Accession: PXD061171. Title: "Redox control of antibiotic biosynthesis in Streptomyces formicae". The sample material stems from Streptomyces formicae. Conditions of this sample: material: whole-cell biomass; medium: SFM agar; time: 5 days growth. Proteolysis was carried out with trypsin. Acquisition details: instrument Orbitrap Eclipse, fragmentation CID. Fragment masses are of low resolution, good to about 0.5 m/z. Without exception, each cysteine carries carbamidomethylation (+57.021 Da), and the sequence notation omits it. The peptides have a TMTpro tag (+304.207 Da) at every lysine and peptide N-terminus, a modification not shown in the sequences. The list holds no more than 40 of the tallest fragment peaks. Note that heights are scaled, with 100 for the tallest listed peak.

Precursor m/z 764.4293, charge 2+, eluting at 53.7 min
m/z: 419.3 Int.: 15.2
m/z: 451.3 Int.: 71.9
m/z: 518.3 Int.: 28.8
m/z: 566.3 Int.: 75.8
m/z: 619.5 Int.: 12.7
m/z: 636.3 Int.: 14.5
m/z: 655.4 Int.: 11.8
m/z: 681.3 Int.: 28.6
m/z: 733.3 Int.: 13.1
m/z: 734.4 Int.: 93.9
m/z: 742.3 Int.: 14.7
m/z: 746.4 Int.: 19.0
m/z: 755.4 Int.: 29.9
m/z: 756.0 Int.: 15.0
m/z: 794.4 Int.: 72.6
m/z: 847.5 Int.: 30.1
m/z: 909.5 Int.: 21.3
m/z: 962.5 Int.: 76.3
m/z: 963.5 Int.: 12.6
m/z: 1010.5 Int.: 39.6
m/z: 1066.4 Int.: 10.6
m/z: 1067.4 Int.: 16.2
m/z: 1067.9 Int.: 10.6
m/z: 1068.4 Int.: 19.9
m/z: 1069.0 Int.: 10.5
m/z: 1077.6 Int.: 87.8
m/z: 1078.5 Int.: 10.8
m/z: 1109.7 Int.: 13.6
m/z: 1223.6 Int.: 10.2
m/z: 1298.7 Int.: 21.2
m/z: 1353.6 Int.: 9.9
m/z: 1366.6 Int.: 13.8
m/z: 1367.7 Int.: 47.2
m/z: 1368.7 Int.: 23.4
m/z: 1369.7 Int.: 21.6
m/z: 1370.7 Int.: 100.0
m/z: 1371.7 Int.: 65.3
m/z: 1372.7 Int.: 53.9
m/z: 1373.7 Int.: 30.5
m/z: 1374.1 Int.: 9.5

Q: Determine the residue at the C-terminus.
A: It is lysine (K).

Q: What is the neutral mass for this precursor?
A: 1526.844 Da, which is the difference m/z − 1.00728 multiplied by 2.

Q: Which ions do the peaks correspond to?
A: 451.3 -> y_1 +K; 566.3 -> y_2 +D; 681.3 -> y_3 +D; 794.4 -> y_4 +I; 909.5 -> y_5 +D; 1010.5 -> y_6 +T; 1109.7 -> y_7 +V; 419.3 -> b_1 +N; 518.3 -> b_2 +V; 619.5 -> b_3 +T; 734.4 -> b_4 +D; 847.5 -> b_5 +I; 962.5 -> b_6 +D; 1077.6 -> b_7 +D; 755.4 -> precursor-H2O 2+; 963.5 -> b_6 isotope; 1078.5 -> b_7 isotope

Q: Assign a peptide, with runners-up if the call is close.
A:
1) NVTDIDDK (99%)

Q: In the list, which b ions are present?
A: b1, b2, b3, b4, b5, b6 and b7.

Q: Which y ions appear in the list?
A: y1, y2, y3, y4, y5, y6 and y7.

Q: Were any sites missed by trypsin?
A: No missed sites.